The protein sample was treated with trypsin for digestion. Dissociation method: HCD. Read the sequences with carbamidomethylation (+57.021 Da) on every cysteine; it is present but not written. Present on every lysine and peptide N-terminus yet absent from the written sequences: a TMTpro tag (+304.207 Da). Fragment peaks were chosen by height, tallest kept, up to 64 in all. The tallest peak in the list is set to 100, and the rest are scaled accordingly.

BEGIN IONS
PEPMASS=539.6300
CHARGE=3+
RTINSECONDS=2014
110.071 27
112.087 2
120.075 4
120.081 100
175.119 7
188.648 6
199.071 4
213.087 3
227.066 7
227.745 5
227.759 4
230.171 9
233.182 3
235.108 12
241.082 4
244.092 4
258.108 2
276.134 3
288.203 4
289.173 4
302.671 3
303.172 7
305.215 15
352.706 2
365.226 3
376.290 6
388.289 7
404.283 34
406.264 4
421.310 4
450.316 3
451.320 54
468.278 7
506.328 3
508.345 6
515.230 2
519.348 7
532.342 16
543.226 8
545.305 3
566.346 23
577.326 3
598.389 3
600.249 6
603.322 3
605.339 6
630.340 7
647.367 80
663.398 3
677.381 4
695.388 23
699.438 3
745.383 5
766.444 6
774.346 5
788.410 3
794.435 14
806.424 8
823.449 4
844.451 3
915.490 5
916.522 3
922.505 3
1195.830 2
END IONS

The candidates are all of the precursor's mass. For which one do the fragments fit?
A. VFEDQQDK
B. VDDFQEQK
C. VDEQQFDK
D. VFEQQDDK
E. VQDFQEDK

VQDFQEDK, candidate E. The b and y ions that match come to 3 for A, 2 for B, 3 for C, 3 for D and 9 for E.

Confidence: 99%
Peak identities: 120.081 [imm F], 244.092 [int QD], 258.108 [int QE], 276.134 [int FQ], 305.215 [whole tag], 376.290 [a1], 404.283 [b1], 451.320 [y1], 532.342 [b2], 566.346 [y2], 630.340 [b3-NH3], 647.367 [b3], 677.381 [y3-H2O], 695.388 [y3], 766.444 [a4], 794.435 [b4], 806.424 [y4-NH3], 823.449 [y4], 922.505 [b5]
Likely interfering peptide: YHVAVAEAGELR/3 at m/z 540.30, with 175.119 [y1], 288.203 [y2], 545.305 [y5], 605.339 [b2], 745.383 [y7], 844.451 [y8], 915.490 [y9]